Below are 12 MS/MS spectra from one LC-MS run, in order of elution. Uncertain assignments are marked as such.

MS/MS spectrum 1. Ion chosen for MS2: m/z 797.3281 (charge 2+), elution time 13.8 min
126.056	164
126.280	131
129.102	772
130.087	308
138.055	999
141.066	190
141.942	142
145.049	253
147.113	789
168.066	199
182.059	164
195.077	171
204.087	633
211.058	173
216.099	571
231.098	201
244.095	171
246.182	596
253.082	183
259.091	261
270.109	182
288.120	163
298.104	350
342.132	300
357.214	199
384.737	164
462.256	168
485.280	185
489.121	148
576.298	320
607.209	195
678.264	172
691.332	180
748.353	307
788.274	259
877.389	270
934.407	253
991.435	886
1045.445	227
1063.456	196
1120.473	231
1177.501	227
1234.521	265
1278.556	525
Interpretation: EETNENED[Carbamidomethyl]NSEVK 0.40; EETNENE[Carbamidomethyl]DNSEVK 0.30
Ion assignments, assuming the first:
| m/z | ion |
|---|---|
| 147.11 | y1 |
| 246.18 | y2 |
| 462.26 | y4 |
| 576.30 | y5 |
| 748.35 | y6 |
| 877.39 | y7 |
| 991.44 | y8 |
| 1120.47 | y9 |
| 1234.52 | y10 |
| 259.09 | b2 |
| 129.10 | y1-H2O |
| 130.09 | y1-NH3 |
| 357.21 | y3-H2O |
| 342.13 | b3-H2O |
| 231.10 | a2 |

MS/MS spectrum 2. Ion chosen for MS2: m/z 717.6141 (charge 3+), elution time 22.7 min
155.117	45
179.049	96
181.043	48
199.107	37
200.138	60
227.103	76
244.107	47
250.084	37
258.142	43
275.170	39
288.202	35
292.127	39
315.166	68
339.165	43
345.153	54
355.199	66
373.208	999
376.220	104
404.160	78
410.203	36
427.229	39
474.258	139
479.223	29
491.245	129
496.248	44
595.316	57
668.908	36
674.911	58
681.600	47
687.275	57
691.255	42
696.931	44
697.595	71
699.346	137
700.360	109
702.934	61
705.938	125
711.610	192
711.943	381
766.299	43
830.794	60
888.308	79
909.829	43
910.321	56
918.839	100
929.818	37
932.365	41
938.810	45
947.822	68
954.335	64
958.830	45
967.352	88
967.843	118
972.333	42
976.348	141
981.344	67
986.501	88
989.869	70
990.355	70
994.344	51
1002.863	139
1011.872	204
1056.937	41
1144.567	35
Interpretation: KADGTTEC[Carbamidomethyl]VAANEC[Carbamidomethyl]DDTQK with a calcium ion in place of two protons (+37.947 Da); the site is not settled 0.40
Ion assignments:
| m/z | ion |
|---|---|
| 275.17 | y2 |
| 376.22 | y3 |
| 491.25 | y4 |
| 766.30 | y6 |
| 918.84 | y16++ |
| 976.35 | y17++ |
| 1011.87 | y18++ |
| 674.91 | y18+++ |
| 200.14 | b2 |
| 315.17 | b3 |
| 830.79 | b15++ |
| 888.31 | b16++ |
| 1002.86 | b18++ |
| 258.14 | y2-NH3 |
| 909.83 | y16-H2O++ |
| 910.32 | y16-NH3++ |
| 967.35 | y17-H2O++ |
| 967.84 | y17-NH3++ |
| 929.82 | b17-H2O++ |
| 994.34 | b18-NH3++ |
| 711.61 | p-H2O+++ |
| 711.94 | p-NH3+++ |

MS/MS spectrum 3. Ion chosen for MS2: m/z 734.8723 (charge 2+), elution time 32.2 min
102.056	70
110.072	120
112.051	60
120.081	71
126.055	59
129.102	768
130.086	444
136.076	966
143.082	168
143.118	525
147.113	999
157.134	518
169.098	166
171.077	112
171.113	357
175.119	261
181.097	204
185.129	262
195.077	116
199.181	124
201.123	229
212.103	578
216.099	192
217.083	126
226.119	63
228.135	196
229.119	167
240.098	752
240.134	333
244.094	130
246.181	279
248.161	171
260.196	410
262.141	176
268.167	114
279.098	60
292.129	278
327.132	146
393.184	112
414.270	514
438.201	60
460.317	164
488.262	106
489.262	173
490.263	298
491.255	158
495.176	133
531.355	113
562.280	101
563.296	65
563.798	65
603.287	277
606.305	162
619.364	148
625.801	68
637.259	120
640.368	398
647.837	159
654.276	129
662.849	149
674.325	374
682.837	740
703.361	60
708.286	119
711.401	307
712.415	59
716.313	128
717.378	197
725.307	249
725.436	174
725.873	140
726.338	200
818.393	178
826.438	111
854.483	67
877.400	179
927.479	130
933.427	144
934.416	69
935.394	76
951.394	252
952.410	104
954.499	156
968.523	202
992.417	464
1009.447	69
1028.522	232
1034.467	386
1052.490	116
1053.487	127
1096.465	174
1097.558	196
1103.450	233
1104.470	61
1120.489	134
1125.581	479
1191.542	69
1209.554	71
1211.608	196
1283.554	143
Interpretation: GSLNENEH[Carbamidomethyl]ASILK 0.75
Ion assignments:
| m/z | ion |
|---|---|
| 147.11 | y1 |
| 260.20 | y2 |
| 460.32 | y4 |
| 531.36 | y5 |
| 725.44 | y6 |
| 854.48 | y7 |
| 968.52 | y8 |
| 1097.56 | y9 |
| 1211.61 | y10 |
| 606.31 | y10++ |
| 662.85 | y11++ |
| 1009.45 | b9 |
| 1096.47 | b10 |
| 1209.55 | b11 |
| 129.10 | y1-H2O |
| 130.09 | y1-NH3 |
| 240.13 | b3-H2O |
| 992.42 | b9-NH3 |
| 1191.54 | b11-H2O |
| 725.87 | p-H2O++ |
| 102.06 | immonium E |
| 110.07 | immonium H |

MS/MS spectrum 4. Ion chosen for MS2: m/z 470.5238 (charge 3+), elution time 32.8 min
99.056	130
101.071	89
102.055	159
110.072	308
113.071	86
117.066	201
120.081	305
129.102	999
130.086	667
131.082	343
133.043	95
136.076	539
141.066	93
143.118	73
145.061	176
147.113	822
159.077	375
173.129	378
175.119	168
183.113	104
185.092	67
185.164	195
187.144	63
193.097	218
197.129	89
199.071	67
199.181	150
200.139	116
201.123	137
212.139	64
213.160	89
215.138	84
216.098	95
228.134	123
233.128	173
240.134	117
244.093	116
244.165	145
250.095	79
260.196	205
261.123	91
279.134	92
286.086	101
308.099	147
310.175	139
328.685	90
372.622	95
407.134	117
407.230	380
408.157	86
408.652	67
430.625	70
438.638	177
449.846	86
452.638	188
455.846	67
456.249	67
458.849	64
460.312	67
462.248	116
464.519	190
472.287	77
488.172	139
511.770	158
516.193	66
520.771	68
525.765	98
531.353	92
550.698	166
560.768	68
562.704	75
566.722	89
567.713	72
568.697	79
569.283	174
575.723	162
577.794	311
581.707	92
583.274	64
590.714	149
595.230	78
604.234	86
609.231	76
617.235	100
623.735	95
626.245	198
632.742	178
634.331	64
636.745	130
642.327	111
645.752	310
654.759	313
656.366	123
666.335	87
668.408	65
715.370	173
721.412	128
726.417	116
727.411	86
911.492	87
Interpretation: TGTTTDEC[Carbamidomethyl]VPYK with a calcium ion in place of two protons (+37.947 Da); the site is not settled 0.90
Ion assignments:
| m/z | ion |
|---|---|
| 147.11 | y1 |
| 310.18 | y2 |
| 407.23 | y3 |
| 666.34 | y5 |
| 575.72 | y9++ |
| 626.25 | y10++ |
| 654.76 | y11++ |
| 159.08 | b2 |
| 129.10 | y1-H2O |
| 130.09 | y1-NH3 |
| 408.16 | y6-H2O++ |
| 408.65 | y6-NH3++ |
| 516.19 | y8-H2O++ |
| 566.72 | y9-H2O++ |
| 645.75 | y11-H2O++ |
| 141.07 | b2-H2O |
| 131.08 | a2 |
| 464.52 | p-H2O+++ |
| 133.04 | immonium C(cam) |
| 136.08 | immonium Y |

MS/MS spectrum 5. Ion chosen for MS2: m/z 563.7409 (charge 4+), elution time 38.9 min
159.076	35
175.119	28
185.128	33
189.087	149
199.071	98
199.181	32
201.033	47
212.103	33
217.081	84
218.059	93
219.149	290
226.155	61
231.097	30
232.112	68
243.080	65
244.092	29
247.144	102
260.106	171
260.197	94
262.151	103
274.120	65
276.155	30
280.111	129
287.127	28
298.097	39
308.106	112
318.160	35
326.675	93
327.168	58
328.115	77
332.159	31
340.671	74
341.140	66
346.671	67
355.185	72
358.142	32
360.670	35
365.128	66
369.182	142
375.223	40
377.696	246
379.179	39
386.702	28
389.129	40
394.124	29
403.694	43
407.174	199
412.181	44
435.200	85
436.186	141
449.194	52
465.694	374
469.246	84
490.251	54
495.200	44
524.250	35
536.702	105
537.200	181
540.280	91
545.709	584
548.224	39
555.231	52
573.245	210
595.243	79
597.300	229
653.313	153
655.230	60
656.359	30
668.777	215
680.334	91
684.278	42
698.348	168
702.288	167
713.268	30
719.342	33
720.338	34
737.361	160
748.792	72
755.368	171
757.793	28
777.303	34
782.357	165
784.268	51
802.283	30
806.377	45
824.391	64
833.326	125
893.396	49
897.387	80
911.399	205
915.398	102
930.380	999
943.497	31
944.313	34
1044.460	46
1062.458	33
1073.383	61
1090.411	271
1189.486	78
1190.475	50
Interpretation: KPNEAGTGC[Carbamidomethyl]FVC[Carbamidomethyl]PMEHC[Carbamidomethyl]EK at M+1 0.99
Ion assignments:
| m/z | ion |
|---|---|
| 276.16 | y2 |
| 436.19 | y3 |
| 573.25 | y4 |
| 287.13 | y4++ |
| 702.29 | y5 |
| 833.33 | y6 |
| 930.38 | y7 |
| 465.69 | y7++ |
| 1090.41 | y8 |
| 545.71 | y8++ |
| 1189.49 | y9 |
| 595.24 | y9++ |
| 668.78 | y10++ |
| 748.79 | y11++ |
| 777.30 | y12++ |
| 226.16 | b2 |
| 540.28 | b5 |
| 597.30 | b6 |
| 698.35 | b7 |
| 755.37 | b8 |
| 915.40 | b9 |
| 1062.46 | b10 |
| 555.23 | y4-H2O |
| 684.28 | y5-H2O |
| 1073.38 | y8-NH3 |
| 536.70 | y8-H2O++ |
| 537.20 | y8-NH3++ |
| 680.33 | b7-H2O |
| 340.67 | b7-H2O++ |
| 737.36 | b8-H2O |
| 369.18 | b8-H2O++ |
| 897.39 | b9-H2O |
| 449.19 | b9-H2O++ |
| 1044.46 | b10-H2O |
| 159.08 | int GT |
| 212.10 | int PN |
| 218.06 | int GC[Carbamidomethyl] |
| 219.15 | int FV-CO |
| 232.11 | int VC[Carbamidomethyl]-CO |
| 244.09 | int NE |
| 247.14 | int FV |
| 260.11 | int VC[Carbamidomethyl] |
| 280.11 | int C[Carbamidomethyl]F-CO |
| 298.10 | int HC[Carbamidomethyl] |
| 308.11 | int C[Carbamidomethyl]F |
| 358.14 | int PME |
| 365.13 | int GC[Carbamidomethyl]F |
| 389.13 | int C[Carbamidomethyl]PM |
| 407.17 | int C[Carbamidomethyl]FV |
| 412.18 | int PNEA |
| 495.20 | int PMEH |
| 655.23 | int PMEHC[Carbamidomethyl] |

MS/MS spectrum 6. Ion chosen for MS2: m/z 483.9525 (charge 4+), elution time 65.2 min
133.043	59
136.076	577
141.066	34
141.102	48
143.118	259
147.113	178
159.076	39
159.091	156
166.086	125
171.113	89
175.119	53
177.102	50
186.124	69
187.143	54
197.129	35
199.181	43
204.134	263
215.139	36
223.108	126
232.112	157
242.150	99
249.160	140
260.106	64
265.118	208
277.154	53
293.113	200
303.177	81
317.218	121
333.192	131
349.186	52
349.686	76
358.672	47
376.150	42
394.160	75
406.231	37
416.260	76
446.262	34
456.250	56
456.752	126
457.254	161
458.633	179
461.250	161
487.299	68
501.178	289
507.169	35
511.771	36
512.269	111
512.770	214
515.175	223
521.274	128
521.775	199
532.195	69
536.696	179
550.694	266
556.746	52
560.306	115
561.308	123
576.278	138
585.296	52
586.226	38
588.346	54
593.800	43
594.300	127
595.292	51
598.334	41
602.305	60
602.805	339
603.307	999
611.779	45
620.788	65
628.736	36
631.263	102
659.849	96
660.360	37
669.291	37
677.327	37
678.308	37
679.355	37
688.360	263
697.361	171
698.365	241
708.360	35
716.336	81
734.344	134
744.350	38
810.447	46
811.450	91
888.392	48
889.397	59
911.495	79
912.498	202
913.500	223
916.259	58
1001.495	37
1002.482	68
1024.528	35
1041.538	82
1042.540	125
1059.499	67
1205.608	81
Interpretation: unidentified

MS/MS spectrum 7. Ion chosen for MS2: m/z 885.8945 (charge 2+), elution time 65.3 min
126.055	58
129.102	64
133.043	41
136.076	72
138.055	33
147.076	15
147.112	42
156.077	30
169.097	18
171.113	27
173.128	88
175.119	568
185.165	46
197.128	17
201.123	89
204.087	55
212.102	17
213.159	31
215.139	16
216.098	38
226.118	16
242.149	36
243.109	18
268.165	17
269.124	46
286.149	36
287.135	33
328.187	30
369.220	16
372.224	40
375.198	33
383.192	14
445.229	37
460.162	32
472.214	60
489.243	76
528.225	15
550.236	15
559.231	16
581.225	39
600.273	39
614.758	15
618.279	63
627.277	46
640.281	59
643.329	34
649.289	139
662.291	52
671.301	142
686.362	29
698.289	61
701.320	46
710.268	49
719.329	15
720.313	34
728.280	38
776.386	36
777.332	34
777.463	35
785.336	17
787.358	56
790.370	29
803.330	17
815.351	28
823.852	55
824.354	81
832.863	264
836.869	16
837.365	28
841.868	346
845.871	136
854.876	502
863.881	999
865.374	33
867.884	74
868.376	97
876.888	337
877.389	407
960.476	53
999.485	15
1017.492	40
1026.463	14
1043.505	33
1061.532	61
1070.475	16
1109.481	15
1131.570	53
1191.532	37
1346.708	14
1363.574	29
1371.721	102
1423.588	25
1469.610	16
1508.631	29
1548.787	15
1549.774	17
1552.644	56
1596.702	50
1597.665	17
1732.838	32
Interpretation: SLNDLETGIATENAER + a calcium ion in place of two protons (+37.947 Da) (site open) 0.45; SLNDLETGLATENAER plus a calcium ion in place of two protons (+37.947 Da), site not determined 0.45
Ion assignments, assuming the first:
| m/z | ion |
|---|---|
| 175.12 | y1 |
| 375.20 | y3 |
| 489.24 | y4 |
| 618.28 | y5 |
| 719.33 | y6 |
| 790.37 | y7 |
| 960.48 | y9 |
| 1061.53 | y10 |
| 201.12 | b2 |
| 581.23 | b5 |
| 710.27 | b6 |
| 286.15 | y2-H2O |
| 287.14 | y2-NH3 |
| 472.21 | y4-NH3 |
| 600.27 | y5-H2O |
| 701.32 | y6-H2O |
| 1043.51 | y10-H2O |
| 643.33 | y12-H2O++ |
| 1552.64 | y14-H2O |
| 777.33 | y14-NH3++ |
| 173.13 | a2 |
| 876.89 | p-H2O++ |
| 877.39 | p-NH3++ |
| 242.15 | int GIA |

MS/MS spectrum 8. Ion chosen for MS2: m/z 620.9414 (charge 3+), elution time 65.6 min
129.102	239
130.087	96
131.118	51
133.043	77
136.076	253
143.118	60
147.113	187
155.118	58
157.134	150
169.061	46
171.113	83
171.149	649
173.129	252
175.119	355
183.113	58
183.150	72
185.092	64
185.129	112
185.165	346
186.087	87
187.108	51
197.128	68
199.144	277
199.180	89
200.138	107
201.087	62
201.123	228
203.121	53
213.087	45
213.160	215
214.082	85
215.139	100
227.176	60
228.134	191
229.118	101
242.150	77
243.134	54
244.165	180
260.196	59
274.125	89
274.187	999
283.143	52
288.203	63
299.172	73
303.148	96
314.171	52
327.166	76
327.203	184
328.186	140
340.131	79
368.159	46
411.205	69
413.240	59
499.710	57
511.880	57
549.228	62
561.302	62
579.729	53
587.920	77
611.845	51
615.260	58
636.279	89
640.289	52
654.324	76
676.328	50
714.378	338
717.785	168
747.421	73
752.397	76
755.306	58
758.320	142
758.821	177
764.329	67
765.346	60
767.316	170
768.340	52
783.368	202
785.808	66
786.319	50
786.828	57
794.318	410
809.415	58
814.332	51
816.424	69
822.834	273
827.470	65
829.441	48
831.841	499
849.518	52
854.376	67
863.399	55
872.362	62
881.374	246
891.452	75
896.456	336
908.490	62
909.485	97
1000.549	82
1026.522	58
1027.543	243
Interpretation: VVEVFEEQVQSC[Carbamidomethyl]DVR with a calcium ion in place of two protons (+37.947 Da); the site is not settled 0.90
Ion assignments:
| m/z | ion |
|---|---|
| 175.12 | y1 |
| 274.19 | y2 |
| 636.28 | y5 |
| 764.33 | y6 |
| 863.40 | y7 |
| 579.73 | y9++ |
| 717.79 | y11++ |
| 767.32 | y12++ |
| 511.88 | y12+++ |
| 831.84 | y13++ |
| 881.37 | y14++ |
| 587.92 | y14+++ |
| 199.14 | b2 |
| 328.19 | b3 |
| 758.32 | y12-H2O++ |
| 822.83 | y13-H2O++ |
| 872.36 | y14-H2O++ |
| 171.15 | a2 |
| 615.26 | p-NH3+++ |
| 133.04 | immonium C(cam) |
| 758.82 | y12-H2O++ 13C |

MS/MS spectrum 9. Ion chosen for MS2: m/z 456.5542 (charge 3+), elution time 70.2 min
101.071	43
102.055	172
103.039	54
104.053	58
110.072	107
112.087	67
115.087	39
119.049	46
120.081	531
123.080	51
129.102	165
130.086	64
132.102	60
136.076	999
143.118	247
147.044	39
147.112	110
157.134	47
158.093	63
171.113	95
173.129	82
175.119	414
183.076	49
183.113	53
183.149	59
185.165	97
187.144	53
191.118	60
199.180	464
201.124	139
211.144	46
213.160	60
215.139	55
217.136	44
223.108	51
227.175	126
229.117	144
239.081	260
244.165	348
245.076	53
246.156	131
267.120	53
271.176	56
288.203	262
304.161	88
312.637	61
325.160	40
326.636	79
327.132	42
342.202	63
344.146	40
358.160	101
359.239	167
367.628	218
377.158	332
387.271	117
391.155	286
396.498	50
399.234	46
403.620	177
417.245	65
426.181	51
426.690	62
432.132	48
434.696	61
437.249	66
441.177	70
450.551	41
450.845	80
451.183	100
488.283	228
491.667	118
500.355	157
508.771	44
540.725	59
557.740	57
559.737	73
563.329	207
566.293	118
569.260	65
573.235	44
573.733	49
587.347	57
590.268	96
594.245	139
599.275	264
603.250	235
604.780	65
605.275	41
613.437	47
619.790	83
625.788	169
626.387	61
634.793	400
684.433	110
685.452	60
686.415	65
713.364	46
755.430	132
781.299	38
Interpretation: VASLENEVAELR and a calcium ion in place of two protons (+37.947 Da), position not fixed by the fragments 0.90
Ion assignments:
| m/z | ion |
|---|---|
| 175.12 | y1 |
| 288.20 | y2 |
| 417.25 | y3 |
| 488.28 | y4 |
| 587.35 | y5 |
| 434.70 | y7++ |
| 599.28 | y10++ |
| 634.79 | y11++ |
| 171.11 | b2 |
| 781.30 | b7 |
| 158.09 | y1-NH3 |
| 271.18 | y2-NH3 |
| 399.23 | y3-H2O |
| 426.18 | y7-NH3++ |
| 590.27 | y10-H2O++ |
| 625.79 | y11-H2O++ |
| 143.12 | a2 |
| 450.55 | p-H2O+++ |
| 102.06 | immonium E |
| 112.09 | immonium R-NH3 |

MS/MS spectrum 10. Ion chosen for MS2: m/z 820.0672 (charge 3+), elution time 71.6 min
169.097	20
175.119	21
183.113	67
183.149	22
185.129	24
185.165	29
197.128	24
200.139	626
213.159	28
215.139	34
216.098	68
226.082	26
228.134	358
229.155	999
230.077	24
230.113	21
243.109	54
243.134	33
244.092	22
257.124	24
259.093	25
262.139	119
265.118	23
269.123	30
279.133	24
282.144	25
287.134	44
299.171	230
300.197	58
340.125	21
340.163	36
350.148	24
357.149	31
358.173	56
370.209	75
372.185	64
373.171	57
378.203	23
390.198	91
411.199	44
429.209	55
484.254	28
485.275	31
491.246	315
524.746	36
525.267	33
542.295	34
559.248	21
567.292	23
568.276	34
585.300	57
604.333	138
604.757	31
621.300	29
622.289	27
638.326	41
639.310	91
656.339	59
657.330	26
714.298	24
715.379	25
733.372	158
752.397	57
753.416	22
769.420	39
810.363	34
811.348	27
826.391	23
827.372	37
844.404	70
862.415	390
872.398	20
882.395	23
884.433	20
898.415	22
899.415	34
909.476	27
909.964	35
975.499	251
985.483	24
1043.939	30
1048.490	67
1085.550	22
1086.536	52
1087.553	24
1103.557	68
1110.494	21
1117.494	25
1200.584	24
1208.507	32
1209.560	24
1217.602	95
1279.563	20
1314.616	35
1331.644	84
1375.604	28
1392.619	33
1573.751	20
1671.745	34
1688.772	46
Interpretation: NIAANTAIDNQNNQIEELTQDK at M+1 0.99
Ion assignments:
| m/z | ion |
|---|---|
| 262.14 | y2 |
| 390.20 | y3 |
| 491.25 | y4 |
| 604.33 | y5 |
| 733.37 | y6 |
| 862.42 | y7 |
| 975.50 | y8 |
| 1103.56 | y9 |
| 1217.60 | y10 |
| 1331.64 | y11 |
| 1573.75 | y13 |
| 1688.77 | y14 |
| 228.13 | b2 |
| 299.17 | b3 |
| 370.21 | b4 |
| 484.25 | b5 |
| 585.30 | b6 |
| 656.34 | b7 |
| 769.42 | b8 |
| 372.19 | y3-H2O |
| 373.17 | y3-NH3 |
| 844.40 | y7-H2O |
| 1085.55 | y9-H2O |
| 1086.54 | y9-NH3 |
| 1200.58 | y10-NH3 |
| 1314.62 | y11-NH3 |
| 1671.75 | y14-NH3 |
| 282.14 | b3-NH3 |
| 567.29 | b6-H2O |
| 568.28 | b6-NH3 |
| 638.33 | b7-H2O |
| 639.31 | b7-NH3 |
| 752.40 | b8-NH3 |
| 200.14 | a2 |
| 185.13 | int IA |
| 197.13 | int LT-H2O |
| 215.14 | int LT |
| 216.10 | int NT |
| 230.08 | int DN |
| 230.11 | int TQ |
| 243.11 | int NQ |
| 243.13 | int IE |
| 244.09 | int QD |
| 257.12 | int AAN |
| 259.09 | int EE |
| 269.12 | int ANT-H2O |
| 287.13 | int ANT |
| 357.15 | int NQN |
| 358.17 | int AANT |

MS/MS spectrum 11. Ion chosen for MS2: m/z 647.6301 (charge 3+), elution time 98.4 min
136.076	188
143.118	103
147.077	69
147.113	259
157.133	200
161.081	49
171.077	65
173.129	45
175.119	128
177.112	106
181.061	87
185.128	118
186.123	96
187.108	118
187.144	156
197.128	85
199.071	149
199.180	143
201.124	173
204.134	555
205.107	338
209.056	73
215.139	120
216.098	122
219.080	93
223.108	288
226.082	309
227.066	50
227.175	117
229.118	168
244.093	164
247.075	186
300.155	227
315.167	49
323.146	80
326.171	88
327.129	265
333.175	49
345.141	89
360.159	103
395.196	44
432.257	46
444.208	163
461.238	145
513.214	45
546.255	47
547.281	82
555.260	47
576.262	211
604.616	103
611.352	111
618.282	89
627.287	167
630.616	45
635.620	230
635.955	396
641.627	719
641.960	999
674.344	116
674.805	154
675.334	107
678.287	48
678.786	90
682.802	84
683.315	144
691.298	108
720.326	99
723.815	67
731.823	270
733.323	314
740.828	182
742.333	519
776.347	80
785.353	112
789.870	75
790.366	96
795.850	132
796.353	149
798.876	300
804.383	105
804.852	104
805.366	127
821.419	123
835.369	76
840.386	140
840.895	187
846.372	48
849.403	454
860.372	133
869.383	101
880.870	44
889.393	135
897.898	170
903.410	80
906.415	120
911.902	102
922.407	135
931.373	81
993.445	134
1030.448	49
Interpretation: ENTITELQGLLDDQEGK, carrying a calcium ion in place of two protons (+37.947 Da) at an undetermined site 0.90
Ion assignments:
| m/z | ion |
|---|---|
| 147.11 | y1 |
| 204.13 | y2 |
| 333.18 | y3 |
| 461.24 | y4 |
| 576.26 | y5 |
| 742.33 | y13++ |
| 798.88 | y14++ |
| 849.40 | y15++ |
| 906.42 | y16++ |
| 604.62 | y16+++ |
| 244.09 | b2 |
| 345.14 | b3 |
| 186.12 | y2-H2O |
| 187.11 | y2-NH3 |
| 315.17 | y3-H2O |
| 444.21 | y4-NH3 |
| 682.80 | y12-H2O++ |
| 733.32 | y13-H2O++ |
| 789.87 | y14-H2O++ |
| 790.37 | y14-NH3++ |
| 840.39 | y15-H2O++ |
| 226.08 | b2-H2O |
| 227.07 | b2-NH3 |
| 327.13 | b3-H2O |
| 216.10 | a2 |
| 641.63 | p-H2O+++ |
| 641.96 | p-NH3+++ |
| 187.14 | int TI-CO |
| 197.13 | int TI-H2O |
| 199.18 | int LL-CO |
| 201.12 | int LD-CO |
| 215.14 | int TI |
| 227.18 | int LL |
| 229.12 | int LD |
| 840.90 | y15-H2O++ 13C |

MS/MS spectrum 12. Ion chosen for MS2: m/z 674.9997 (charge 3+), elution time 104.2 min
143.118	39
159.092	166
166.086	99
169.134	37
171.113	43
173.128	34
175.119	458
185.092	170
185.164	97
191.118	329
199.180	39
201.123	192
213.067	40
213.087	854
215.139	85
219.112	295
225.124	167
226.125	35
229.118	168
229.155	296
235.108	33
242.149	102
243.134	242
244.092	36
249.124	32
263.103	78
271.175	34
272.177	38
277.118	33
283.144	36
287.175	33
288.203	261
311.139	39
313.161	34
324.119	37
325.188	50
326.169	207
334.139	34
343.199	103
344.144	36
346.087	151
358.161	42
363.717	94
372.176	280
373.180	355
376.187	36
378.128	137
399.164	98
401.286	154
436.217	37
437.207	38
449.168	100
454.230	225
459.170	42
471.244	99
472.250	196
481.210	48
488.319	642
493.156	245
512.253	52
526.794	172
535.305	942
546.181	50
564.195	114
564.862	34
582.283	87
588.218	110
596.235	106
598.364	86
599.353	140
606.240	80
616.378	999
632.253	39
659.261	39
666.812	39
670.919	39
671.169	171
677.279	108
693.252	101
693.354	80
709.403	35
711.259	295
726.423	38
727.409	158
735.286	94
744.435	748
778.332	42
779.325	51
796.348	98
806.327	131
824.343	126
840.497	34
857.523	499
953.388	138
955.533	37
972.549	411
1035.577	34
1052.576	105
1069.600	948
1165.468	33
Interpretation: FAFDDDLEPDLQQSLLR at M+1 0.99
Ion assignments:
| m/z | ion |
|---|---|
| 175.12 | y1 |
| 288.20 | y2 |
| 401.29 | y3 |
| 488.32 | y4 |
| 616.38 | y5 |
| 744.44 | y6 |
| 857.52 | y7 |
| 972.55 | y8 |
| 1069.60 | y9 |
| 535.31 | y9++ |
| 219.11 | b2 |
| 481.21 | b4 |
| 596.24 | b5 |
| 711.26 | b6 |
| 824.34 | b7 |
| 953.39 | b8 |
| 1165.47 | b10 |
| 271.18 | y2-NH3 |
| 598.36 | y5-H2O |
| 599.35 | y5-NH3 |
| 726.42 | y6-H2O |
| 727.41 | y6-NH3 |
| 363.72 | y6-H2O++ |
| 840.50 | y7-NH3 |
| 1052.58 | y9-NH3 |
| 526.79 | y9-NH3++ |
| 693.25 | b6-H2O |
| 191.12 | a2 |
| 796.35 | a7 |
| 173.13 | int SL-CO |
| 185.09 | int PD-CO |
| 201.12 | int SL |
| 213.09 | int PD |
| 215.14 | int LE-CO |
| 225.12 | int LE-H2O |
| 229.12 | int DL |
| 235.11 | int FD-CO |
| 242.15 | int LQ |
| 243.13 | int LE |
| 263.10 | int FD |
| 326.17 | int PDL |
| 334.14 | int AFD |
| 344.14 | int DDL |
| 346.09 | int DDD |
| 358.16 | int DLE |
| 378.13 | int FDD |
| 449.17 | int AFDD |
| 454.23 | int PDLQ |
| 459.17 | int DDDL |
| 493.16 | int FDDD |
| 226.13 | int LE-H2O 13C |

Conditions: In terms of species, the sample is from Giardia lamblia ATCC 50803. The sample: material: trophozoite cells; medium: TYI-S-33; strain: WB-C6; genotype: parental, metronidazole sensitive. The digest was prepared with trypsin. Acquired on Q Exactive Plus with HCD.